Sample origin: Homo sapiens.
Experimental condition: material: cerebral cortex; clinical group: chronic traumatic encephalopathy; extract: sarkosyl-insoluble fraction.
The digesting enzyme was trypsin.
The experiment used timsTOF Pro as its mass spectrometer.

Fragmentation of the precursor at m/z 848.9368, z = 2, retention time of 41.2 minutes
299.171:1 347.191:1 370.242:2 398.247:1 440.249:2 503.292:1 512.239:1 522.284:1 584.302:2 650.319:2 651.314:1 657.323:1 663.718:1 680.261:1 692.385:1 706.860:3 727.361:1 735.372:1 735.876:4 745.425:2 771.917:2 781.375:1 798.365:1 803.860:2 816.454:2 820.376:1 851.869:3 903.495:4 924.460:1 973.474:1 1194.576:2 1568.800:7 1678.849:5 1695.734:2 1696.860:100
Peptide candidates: {"GAVGLSGDHSALESQIR": "99%"}
PTMs: none; Formula: C70H117N23O26; Calculated mass: 1695.8540 Da; Protein: Nesprin-1 (SYNE1, Q8NF91); Protein positions: 8320-8336; Organism: Homo sapiens; Residues whose order the peaks leave open: G1-A2, S6-D8, L12-E13, S14-R17
Assigned peaks:
370.242,a5+
398.247,b5+
503.292,y4+
650.319,y12++
657.323,b8+
706.860,y13++
735.372,y14++
745.425,y6+
816.454,y7+
903.495,y8+
1194.576,b13+
1568.800,y15+
1696.860,p+